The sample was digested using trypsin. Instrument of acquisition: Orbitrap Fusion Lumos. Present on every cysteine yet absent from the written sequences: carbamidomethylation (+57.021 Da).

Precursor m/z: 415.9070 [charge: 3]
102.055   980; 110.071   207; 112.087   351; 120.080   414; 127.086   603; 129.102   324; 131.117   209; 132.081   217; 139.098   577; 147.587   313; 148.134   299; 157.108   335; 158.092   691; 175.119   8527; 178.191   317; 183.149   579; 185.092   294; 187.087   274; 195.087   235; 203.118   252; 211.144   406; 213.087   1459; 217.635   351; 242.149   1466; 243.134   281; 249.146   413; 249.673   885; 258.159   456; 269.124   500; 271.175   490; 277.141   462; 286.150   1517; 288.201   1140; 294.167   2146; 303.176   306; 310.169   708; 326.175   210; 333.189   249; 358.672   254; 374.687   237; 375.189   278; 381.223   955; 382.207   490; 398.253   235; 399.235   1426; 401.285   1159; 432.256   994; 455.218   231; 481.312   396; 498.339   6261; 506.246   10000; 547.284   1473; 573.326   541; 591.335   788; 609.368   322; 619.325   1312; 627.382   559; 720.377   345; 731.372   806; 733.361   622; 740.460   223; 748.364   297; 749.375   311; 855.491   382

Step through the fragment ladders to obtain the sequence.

For the precursor at m/z 415.9070 in charge state 3+, the neutral mass is 1244.699 Da.

y series | from C-terminus | start H2O + H+ (19.018):
y1 175.119: +156.101 = R
y2 288.201: +113.082 = L/I
y3 401.285: +113.084 = L/I
y4 498.339: +97.054 = P
y5 627.382: +129.043 = E
y6 740.460: +113.078 = L/I
y7 855.491: +115.031 = D
Going from the last y ion to the whole peptide (MH+): 390.22 = a stretch of undetermined residues

We read the b series from the N-terminus, starting from a proton (1.007):
b2 294.167: +293.160 = perhaps H + R (order unknown)
b4 506.246: +212.079 = perhaps D + P (order unknown)
b5 619.325: +113.079 = L/I
b6 748.364: +129.039 = E

Between the cleavages of b 294.167 and y 855.491, by the precursor mass: 97.06 = P

That gives [293.160]PDLEPLLR; these steps do not settle the rest. Read L as L or I.

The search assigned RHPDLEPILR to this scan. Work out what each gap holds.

Gap 293.160 -> RH (293.160)
Its calculated mass is 1244.699 Da, and the precursor gives 1244.699.

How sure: 99%
Fragment ions: 102.06 [imm. E], 110.07 [imm. H], 112.09 [imm. R-NH3], 147.59 [b2++], 157.11 [y1-H2O], 158.09 [y1-NH3], 175.12 [y1], 183.15 [int(PI-CO)], 185.09 [int(PD-CO)], 211.14 [int(PI)], 213.09 [int(PD)], 243.13 [int(LE)], 249.67 [y4++], 271.18 [y2-NH3], 277.14 [b2-NH3], 288.20 [y2], 294.17 [b2], 310.17 [b5++], 374.69 [b6++], 401.29 [y3], 481.31 [y4-NH3], 498.34 [y4], 506.25 [b4], 591.34 [a5], 609.37 [y5-H2O], 619.33 [b5], 627.38 [y5], 720.38 [a6], 740.46 [y6], 748.36 [b6], 855.49 [y7]